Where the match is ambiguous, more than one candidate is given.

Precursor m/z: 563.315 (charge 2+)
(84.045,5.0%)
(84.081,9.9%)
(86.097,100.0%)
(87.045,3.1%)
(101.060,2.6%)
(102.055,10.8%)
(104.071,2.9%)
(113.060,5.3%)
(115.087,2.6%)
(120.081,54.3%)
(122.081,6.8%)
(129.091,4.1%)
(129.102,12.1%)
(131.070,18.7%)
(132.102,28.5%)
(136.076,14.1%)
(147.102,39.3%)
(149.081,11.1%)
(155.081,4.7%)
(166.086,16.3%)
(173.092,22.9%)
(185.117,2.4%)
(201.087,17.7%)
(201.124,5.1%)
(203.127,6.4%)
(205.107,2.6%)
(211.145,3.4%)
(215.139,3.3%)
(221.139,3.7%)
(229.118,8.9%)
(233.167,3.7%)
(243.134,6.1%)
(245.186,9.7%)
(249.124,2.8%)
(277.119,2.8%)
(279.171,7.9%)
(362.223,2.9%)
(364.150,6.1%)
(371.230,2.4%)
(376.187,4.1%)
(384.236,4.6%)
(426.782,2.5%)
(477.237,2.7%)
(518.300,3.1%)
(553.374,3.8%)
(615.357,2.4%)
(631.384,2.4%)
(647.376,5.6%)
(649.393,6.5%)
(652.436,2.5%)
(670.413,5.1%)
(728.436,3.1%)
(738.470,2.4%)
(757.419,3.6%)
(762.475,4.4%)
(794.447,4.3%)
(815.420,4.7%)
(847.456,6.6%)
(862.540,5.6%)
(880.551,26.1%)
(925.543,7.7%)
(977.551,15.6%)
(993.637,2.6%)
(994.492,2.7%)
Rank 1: AEYLKLEFI
Chance of being right: 0.99
Modifications: none; Chemical formula: C55H84N10O15; Calculated monoisotopic mass: 1124.6118 Da; Bond coverage: 5 of 8; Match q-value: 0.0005; Stretches of unproven order: A1-E2, K5-E7
Annotated peaks: 84.045: imm E-H2O; 84.081: imm K-NH3; 86.097: imm L/I; 102.055: imm E; 120.081: imm F; 132.102: y1; 136.076: imm Y; 173.092: a2; 201.087: b2; 215.139: internal-LE-CO; 243.134: internal-LE; 249.124: internal-EF-CO; 277.119: internal-EF; 279.171: y2; 364.150: b3; 371.230: internal-KLE; 477.237: b4; 518.300: internal-KLEF; 631.384: y5-H2O; 649.393: y5; 762.475: y6; 847.456: b7; 925.543: y7

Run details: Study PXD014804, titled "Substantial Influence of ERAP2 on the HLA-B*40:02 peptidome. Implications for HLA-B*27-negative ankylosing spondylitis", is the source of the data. Material from Homo sapiens was analysed. Recorded for this sample: strain: HMy2.C1R transfected with HLA-B*40:02; material: B lymphoblastoid cells; extract: HLA class I-bound peptides (W6/32 immunoaffinity, acid elution). Was there a digestion step? No, the peptides were measured without protease treatment. Acquired on Q Exactive with HCD.